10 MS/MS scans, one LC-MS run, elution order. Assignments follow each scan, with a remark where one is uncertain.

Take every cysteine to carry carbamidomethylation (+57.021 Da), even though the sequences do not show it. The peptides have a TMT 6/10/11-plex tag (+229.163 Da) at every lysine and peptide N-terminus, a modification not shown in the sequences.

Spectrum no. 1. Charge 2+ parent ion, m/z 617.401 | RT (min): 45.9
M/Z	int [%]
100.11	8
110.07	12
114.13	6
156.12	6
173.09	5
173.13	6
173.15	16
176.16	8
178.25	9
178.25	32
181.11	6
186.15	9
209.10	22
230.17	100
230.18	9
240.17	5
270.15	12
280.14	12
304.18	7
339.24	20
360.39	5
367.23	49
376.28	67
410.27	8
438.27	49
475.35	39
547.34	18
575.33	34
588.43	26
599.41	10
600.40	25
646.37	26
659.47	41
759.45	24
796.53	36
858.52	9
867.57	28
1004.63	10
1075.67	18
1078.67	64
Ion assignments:
  376.28 y(1)
  475.35 y(2)
  588.43 y(3)
  659.47 y(4)
  796.53 y(5)
  867.57 y(6)
  367.23 b(1)
  438.27 b(2)
  575.33 b(3)
  646.37 b(4)
  759.45 b(5)
  858.52 b(6)
  339.24 a(1)
  410.27 a(2)
  547.34 a(3)
  181.11 int AH-CO
  209.10 int AH
  280.14 int AHA
  110.07 imm. H
  230.17 intact tag
Leading candidate: HAHAIVK
How sure: 0.99
Lower-ranked matches: none
Bonds covered: 6 of 6
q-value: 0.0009
Order not shown by the fragments: none

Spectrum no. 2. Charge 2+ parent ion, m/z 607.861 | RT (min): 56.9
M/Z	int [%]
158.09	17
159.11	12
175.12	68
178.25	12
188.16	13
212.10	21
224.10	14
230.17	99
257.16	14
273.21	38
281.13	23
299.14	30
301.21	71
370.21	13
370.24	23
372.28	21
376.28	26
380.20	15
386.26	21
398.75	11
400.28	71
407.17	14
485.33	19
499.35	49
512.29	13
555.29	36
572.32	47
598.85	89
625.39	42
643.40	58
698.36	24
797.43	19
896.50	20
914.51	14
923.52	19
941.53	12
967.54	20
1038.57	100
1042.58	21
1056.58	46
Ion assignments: nothing assigned
Leading candidate: none found

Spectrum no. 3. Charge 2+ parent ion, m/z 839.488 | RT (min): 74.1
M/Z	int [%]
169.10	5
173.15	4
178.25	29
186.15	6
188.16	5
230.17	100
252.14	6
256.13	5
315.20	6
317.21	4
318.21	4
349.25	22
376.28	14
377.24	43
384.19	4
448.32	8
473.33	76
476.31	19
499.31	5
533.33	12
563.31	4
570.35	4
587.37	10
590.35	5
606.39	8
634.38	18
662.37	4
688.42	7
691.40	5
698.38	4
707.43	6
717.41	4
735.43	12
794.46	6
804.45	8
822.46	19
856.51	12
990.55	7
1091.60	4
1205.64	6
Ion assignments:
  376.28 y(1)
  473.33 y(2)
  587.37 y(3)
  688.42 y(4)
  856.51 y(6)
  377.24 b(1)
  476.31 b(2)
  533.33 b(3)
  634.38 b(4)
  735.43 b(5)
  822.46 b(6)
  990.55 b(8)
  1091.60 b(9)
  1205.64 b(10)
  570.35 y(3)-NH3
  717.41 b(5)-H2O
  804.45 b(6)-H2O
  349.25 a(1)
  448.32 a(2)
  606.39 a(4)
  707.43 a(5)
  794.46 a(6)
  169.10 int PA
  256.13 int SPA
  384.19 int PATN
  230.17 intact tag
Leading candidate: FVGTTSPATNPK
How sure: 0.99
Lower-ranked matches: none
Bonds covered: 10 of 11
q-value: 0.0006
Order not shown by the fragments: P7-A8

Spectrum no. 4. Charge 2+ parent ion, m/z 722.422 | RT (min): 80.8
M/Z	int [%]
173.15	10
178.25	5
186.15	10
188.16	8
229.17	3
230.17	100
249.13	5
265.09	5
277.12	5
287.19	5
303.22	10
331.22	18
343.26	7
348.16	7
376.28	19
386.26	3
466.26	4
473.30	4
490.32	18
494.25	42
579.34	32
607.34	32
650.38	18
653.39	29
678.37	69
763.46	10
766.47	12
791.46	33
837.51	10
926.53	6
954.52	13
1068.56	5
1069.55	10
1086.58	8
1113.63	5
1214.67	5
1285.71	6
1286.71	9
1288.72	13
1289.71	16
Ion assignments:
  376.28 y(1)
  490.32 y(2)
  653.39 y(3)
  766.47 y(4)
  837.51 y(5)
  1113.63 y(7)
  331.22 b(1)
  494.25 b(2)
  607.34 b(3)
  678.37 b(4)
  791.46 b(5)
  954.52 b(6)
  1068.56 b(7)
  473.30 y(2)-NH3
  303.22 a(1)
  466.26 a(2)
  579.34 a(3)
  650.38 a(4)
  763.46 a(5)
  926.53 a(6)
  249.13 int M[Dioxidation]L-CO
  277.12 int M[Dioxidation]L
  348.16 int M[Dioxidation]LA
  230.17 intact tag
Leading candidate: TM[Dioxidation]LAIYNK
How sure: 0.90
Lower-ranked matches: none
Bonds covered: 7 of 7
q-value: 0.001
Order not shown by the fragments: none

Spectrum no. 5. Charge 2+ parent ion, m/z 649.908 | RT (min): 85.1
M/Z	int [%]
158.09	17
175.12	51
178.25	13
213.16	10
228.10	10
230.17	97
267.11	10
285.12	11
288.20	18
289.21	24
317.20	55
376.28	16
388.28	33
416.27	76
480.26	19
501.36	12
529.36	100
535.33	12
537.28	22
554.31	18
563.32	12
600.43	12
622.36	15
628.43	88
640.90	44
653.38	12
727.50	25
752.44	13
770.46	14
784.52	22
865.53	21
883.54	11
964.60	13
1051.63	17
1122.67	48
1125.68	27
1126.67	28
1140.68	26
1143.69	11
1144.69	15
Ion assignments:
  175.12 y(1)
  288.20 y(2)
  770.46 y(7)
  883.54 y(8)
  317.20 b(1)
  416.27 b(2)
  529.36 b(3)
  628.43 b(4)
  727.50 b(5)
  784.52 b(6)
  158.09 y(1)-NH3
  289.21 a(1)
  388.28 a(2)
  501.36 a(3)
  600.43 a(4)
  640.90 precursor-H2O(2+)
  213.16 int VI
  228.10 int P[Oxidation]N
  285.12 int GP[Oxidation]N
  230.17 intact tag
Leading candidate: SVIVVGP[Oxidation]NLR
How sure: 0.75
Lower-ranked matches: none

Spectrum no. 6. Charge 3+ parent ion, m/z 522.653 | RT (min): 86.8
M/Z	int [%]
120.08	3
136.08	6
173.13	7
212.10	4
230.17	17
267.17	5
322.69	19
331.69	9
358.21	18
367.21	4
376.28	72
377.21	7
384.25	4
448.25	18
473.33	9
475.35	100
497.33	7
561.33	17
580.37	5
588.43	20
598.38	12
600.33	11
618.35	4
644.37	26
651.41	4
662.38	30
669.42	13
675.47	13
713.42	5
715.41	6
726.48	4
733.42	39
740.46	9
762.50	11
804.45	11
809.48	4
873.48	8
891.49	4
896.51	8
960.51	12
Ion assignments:
  376.28 y(1)
  475.35 y(2)
  588.43 y(3)
  675.47 y(4)
  762.50 y(5)
  377.21 b(1)
  448.25 b(2)
  561.33 b(3)
  662.38 b(4)
  733.42 b(5)
  804.45 b(6)
  891.49 b(7)
  384.25 b(2)-CH4SO
  497.33 b(3)-CH4SO
  598.38 b(4)-CH4SO
  644.37 b(4)-H2O
  669.42 b(5)-CH4SO
  715.41 b(5)-H2O
  740.46 b(6)-CH4SO
  873.48 b(7)-H2O
  960.51 b(8)-H2O
  230.17 intact tag
Leading candidate: M[Oxidation]ALTAASSLVK
How sure: 0.99
Lower-ranked matches: none
Bonds covered: 10 of 10
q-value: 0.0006
Order not shown by the fragments: none

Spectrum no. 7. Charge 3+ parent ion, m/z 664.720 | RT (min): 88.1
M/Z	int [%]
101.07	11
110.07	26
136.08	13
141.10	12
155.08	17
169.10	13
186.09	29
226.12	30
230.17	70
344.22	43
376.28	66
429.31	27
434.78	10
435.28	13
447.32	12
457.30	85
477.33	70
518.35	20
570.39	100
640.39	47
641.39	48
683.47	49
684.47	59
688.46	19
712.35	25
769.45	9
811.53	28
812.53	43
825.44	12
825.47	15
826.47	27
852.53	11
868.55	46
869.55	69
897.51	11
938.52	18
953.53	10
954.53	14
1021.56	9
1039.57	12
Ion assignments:
  376.28 y(1)
  447.32 y(2)
  518.35 y(3)
  688.46 y(5)
  712.35 b(3)
  825.44 b(4)
  938.52 b(5)
  1039.57 b(6)
  429.31 y(2)-H2O
  1021.56 b(6)-H2O
  101.07 imm. Q
  110.07 imm. H
  136.08 imm. Y
  230.17 intact tag
Leading candidate: TYW[Dioxidation]LLTHQGIAAK
How sure: 0.85
Lower-ranked matches: none
Bonds covered: 8 of 12
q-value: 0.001
Order not shown by the fragments: T1-W3, H7-Q8, G9-I10

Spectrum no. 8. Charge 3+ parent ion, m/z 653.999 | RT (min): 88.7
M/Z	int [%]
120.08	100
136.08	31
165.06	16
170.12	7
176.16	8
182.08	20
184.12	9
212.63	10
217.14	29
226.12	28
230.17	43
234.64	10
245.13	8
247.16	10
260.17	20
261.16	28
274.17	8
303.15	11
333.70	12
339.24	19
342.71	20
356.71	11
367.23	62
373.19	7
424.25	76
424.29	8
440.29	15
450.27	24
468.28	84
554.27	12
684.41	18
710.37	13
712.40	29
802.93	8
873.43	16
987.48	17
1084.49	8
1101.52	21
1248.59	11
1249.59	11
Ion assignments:
  182.08 y(1)
  554.27 y(4)
  710.37 y(5)
  873.43 y(6)
  987.48 y(7)
  1101.52 y(8)
  1248.59 y(9)
  367.23 b(1)
  184.12 b(1)(2+)
  468.28 b(2)
  234.64 b(2)(2+)
  712.40 b(4)
  356.71 b(4)(2+)
  1084.49 y(8)-NH3
  450.27 b(2)-H2O
  274.17 b(3)-H2O(2+)
  339.24 a(1)
  440.29 a(2)
  684.41 a(4)
  217.14 int PF-CO
  226.12 int PQ
  245.13 int PF
  373.19 int PQF
  120.08 imm. F
  136.08 imm. Y
  230.17 intact tag
  1249.59 y(9) iso1
Leading candidate: HTPFFNNYRPQFY
How sure: 0.99
Lower-ranked matches: none
Bonds covered: 9 of 12
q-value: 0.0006
Order not shown by the fragments: P3-F4, P10-F12

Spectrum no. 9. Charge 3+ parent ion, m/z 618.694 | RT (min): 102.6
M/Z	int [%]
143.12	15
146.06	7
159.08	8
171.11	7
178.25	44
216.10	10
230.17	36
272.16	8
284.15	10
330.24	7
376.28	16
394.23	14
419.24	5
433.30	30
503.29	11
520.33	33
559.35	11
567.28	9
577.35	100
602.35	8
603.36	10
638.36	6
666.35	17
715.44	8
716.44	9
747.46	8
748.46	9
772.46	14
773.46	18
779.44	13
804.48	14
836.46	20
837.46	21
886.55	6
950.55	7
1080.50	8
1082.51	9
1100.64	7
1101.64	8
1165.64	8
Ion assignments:
  376.28 y(1)
  433.30 y(2)
  520.33 y(3)
  577.35 y(4)
  747.46 y(6)
  804.48 y(7)
  567.28 b(2)
  666.35 b(3)
  779.44 b(4)
  836.46 b(5)
  559.35 y(4)-H2O
  394.23 y(7)-NH3(2+)
  503.29 b(2)-CH4SO
  602.35 b(3)-CH4SO
  715.44 b(4)-CH4SO
  772.46 b(5)-CH4SO
  1100.64 b(9)-CH4SO
  638.36 a(3)
  143.12 int IG-CO
  159.08 int TG
  171.11 int IG
  216.10 int TGG
  272.16 int GLT
  230.17 intact tag
  837.46 b(5) iso1
  1101.64 b(9)-CH4SO iso1
Leading candidate: M[Oxidation]W[Trp->Kynurenin]VIGLTGGIGSGK
How sure: 0.90
Lower-ranked matches: none
Bonds covered: 10 of 13
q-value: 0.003
Order not shown by the fragments: M1-W2, L6-T7, G9-I10

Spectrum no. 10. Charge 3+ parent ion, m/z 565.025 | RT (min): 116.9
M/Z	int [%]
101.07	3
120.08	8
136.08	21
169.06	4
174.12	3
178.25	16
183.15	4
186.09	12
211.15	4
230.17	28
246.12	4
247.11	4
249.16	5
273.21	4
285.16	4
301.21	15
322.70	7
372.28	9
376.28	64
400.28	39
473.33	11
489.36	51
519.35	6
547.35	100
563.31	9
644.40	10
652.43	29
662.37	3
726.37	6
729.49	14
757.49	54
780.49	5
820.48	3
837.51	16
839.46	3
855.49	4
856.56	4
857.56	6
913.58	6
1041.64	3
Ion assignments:
  376.28 y(1)
  489.36 y(2)
  652.43 y(3)
  780.49 y(4)
  837.51 y(5)
  301.21 b(1)
  400.28 b(2)
  547.35 b(3)
  644.40 b(4)
  757.49 b(5)
  856.56 b(6)
  913.58 b(7)
  1041.64 b(8)
  820.48 y(5)-NH3
  273.21 a(1)
  372.28 a(2)
  519.35 a(3)
  729.49 a(5)
  183.15 int PL-CO
  186.09 int GQ
  211.15 int PL
  285.16 int VGQ
  101.07 imm. Q
  120.08 imm. F
  136.08 imm. Y
  230.17 intact tag
Leading candidate: AVFPLVGQYLK
How sure: 0.99
Lower-ranked matches: none
Bonds covered: 10 of 10
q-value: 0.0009
Order not shown by the fragments: none

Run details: Taxonomy: Desulfitobacterium hafniense DCB-2. The sample: strain: DCB-2; material: cells; extract: OFF-Gel peptide fraction; fraction: 12. Proteolytic enzyme: trypsin. Instrument and fragmentation method: Orbitrap Fusion Lumos, HCD.